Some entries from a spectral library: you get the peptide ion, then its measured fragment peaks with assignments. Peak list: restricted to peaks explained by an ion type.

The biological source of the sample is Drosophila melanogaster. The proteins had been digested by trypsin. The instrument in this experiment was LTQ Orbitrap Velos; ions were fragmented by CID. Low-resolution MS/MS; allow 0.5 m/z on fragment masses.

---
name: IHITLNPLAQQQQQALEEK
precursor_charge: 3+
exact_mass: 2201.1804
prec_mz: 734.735
mz: [276.26,395.52,405.29,487.57,518.30,578.44,589.24,606.47,615.50,651.02,679.38,692.48,693.41,699.28,756.11,807.35,828.46,834.13,843.12,845.42,846.52,899.73,902.56,903.53,964.18,973.54,976.80,1028.74,1101.48,1102.59,1229.57,1300.55]
y: [164,268,215,213,268,133,443,390,473,299,166,909,125,176,243,210,188,274,609,518,146,999,310,145,824,981,180,530,495,191,269,245]
ion: ["y2","b7^2","y3","b9^2 or y8^2","y4","b5","y5","b11-18^2 or y10-18^2","y10^2 or b11^2","y11^2","b12^2","b6","b6 M+1","y6-18","y13^2","b14^2","y7-17","b15-18^2","b15^2","y7","y7 M+1","b16^2","b8","b8 M+1","b17^2","y8 or b9","y17^2","b18^2","y9","y9 M+1","y10 or b11","y11"]
Confidence in the match: 99%

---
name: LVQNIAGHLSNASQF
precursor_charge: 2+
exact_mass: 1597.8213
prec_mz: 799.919
mz: [294.25,381.31,551.39,568.40,610.06,622.38,639.45,653.46,693.93,717.58,833.45,946.53,947.54,960.46,961.44,1014.56,1031.48,1032.47,1033.58,1034.54,1147.63,1148.61,1201.66,1218.69,1219.66,1258.58,1287.65,1288.69,1305.67,1306.70]
y: [49,93,71,118,356,65,88,226,167,352,85,270,96,219,116,83,293,144,339,122,251,208,51,999,665,78,75,80,264,152]
ion: ["y2","y3","b5-17","b5","b12^2","b6-17","b6","b13^2 or y6","y13^2","b14^2","b8","b9","b9 M+1","y9","y9 M+1","y10-17","y10","y10 M+1","b10","b10 M+1","b11","b11 M+1","b12-17","b12","b12 M+1","y12","b13-18","b13-17","b13","b13 M+1"]
Confidence in the match: 99%